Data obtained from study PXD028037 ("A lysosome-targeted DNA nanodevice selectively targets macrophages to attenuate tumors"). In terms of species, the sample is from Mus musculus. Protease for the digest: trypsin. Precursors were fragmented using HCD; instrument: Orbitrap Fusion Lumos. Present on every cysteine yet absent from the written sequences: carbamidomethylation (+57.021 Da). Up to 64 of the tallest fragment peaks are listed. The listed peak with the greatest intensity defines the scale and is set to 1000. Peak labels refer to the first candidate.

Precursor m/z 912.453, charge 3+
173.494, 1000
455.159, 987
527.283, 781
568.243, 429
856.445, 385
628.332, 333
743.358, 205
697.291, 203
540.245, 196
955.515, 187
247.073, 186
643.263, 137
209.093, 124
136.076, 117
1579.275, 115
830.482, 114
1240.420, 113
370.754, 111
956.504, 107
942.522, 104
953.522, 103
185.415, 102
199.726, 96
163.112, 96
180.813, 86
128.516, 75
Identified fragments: 527.283 y5, 628.332 y6, 743.358 y7, 856.445 y8, 955.515 y9, 209.093 b2, 455.159 b4, 568.243 b5, 697.291 b6
Call: [Gln->pyro-Glu]-QPMDLENPVSSVASQTLVLDTPPDAK, probable
Elemental formula: C118H191N29O43S
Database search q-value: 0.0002
Precursor neutral mass: 2734.337 Da